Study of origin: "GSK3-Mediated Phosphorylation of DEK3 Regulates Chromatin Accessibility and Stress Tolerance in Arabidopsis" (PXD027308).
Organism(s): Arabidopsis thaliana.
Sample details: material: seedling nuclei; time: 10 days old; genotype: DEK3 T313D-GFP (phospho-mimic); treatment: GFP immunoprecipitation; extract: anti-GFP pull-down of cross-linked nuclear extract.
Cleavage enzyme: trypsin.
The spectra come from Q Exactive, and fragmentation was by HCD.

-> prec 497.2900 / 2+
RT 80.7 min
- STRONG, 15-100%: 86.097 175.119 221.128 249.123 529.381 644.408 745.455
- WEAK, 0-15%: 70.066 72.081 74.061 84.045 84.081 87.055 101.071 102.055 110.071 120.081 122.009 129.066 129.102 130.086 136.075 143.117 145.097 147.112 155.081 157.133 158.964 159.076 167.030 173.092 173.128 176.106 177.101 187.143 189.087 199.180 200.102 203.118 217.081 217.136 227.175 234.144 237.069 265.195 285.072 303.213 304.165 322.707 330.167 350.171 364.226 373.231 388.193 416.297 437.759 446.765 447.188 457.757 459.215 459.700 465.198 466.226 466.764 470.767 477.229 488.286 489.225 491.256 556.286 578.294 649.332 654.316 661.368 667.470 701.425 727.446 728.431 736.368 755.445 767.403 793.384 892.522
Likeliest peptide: TFTDILKR
Match confidence: near certain
Chemical formula: C45H76N12O13
Monoisotopic mass: 992.5655 Da
Error: -0.0 ppm
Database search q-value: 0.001
Precursor neutral mass: 992.565 Da
Cleavage: one end was not made by the enzyme
Order not fixed by the main ion series: none
Ions assigned: 74.061 a1, 84.081 Imm-K-NH3, 86.097 Imm-L/I, 120.081 Imm-F, 175.119 y1, 189.087 internal TD-CO, 199.180 internal IL-CO, 217.081 internal TD, 221.128 a2, 227.175 internal IL, 249.123 b2, 265.195 y4 2+, 303.213 y2, 322.707 y5 2+, 330.167 internal TDI, 350.171 b3, 364.226 y6-H2O 2+, 373.231 y6 2+, 416.297 y3, 437.759 y7-H2O 2+, 446.765 y7 2+, 447.188 b4-H2O, 465.198 b4, 488.286 p-H2O 2+, 529.381 y4, 644.408 y5, 727.446 y6-H2O, 728.431 y6-NH3, 745.455 y6, 892.522 y7